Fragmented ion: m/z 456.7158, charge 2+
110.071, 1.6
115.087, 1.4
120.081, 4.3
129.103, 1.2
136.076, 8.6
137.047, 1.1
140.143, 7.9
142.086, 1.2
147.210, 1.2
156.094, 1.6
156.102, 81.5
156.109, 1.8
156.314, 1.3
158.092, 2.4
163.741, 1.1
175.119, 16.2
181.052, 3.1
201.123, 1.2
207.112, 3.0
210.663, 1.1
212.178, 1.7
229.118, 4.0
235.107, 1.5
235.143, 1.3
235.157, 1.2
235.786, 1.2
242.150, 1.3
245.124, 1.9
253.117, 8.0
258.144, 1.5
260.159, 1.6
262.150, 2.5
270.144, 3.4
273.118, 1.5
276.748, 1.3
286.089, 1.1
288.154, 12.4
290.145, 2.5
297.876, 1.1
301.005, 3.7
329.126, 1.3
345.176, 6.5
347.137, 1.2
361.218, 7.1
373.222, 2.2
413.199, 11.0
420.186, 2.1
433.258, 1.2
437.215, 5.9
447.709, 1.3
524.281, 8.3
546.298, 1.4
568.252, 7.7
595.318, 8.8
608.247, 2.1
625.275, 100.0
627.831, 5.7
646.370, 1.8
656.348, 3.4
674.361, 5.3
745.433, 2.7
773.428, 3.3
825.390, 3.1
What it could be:
* SK(lac)GMFDR: 0.90
Mods: lactylation on K2
Formula: C38H61N11O13S
Error: -0.1 ppm
Explained intensity: 47%
Bond coverage: 6 of 6
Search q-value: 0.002
Peptide ends: one end was not made by the enzyme
Ion assignments: 120.081 F immonium | 158.092 y1-NH3 | 175.119 y1 | 258.144 int. K(lac)G | 260.159 a2 | 270.144 b2-H2O | 273.118 y2-NH3 | 288.154 b2 | 290.145 y2 | 345.176 b3 | 413.199 y6++ | 420.186 y3-NH3 | 437.215 y3 | 447.709 precursor-H2O++ | 568.252 y4 | 608.247 y5-NH3 | 625.275 y5 | 825.390 y6

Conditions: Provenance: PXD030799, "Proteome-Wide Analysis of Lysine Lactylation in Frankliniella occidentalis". This sample is of Frankliniella sp. BIOUG14947-G11 origin. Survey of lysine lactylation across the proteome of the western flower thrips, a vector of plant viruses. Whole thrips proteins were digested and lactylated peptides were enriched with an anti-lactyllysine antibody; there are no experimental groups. Sample details: material: whole insect; extract: anti-lactyllysine immunoaffinity enrichment. The proteins had been digested by trypsin. Instrument and fragmentation method: Q Exactive HF, HCD.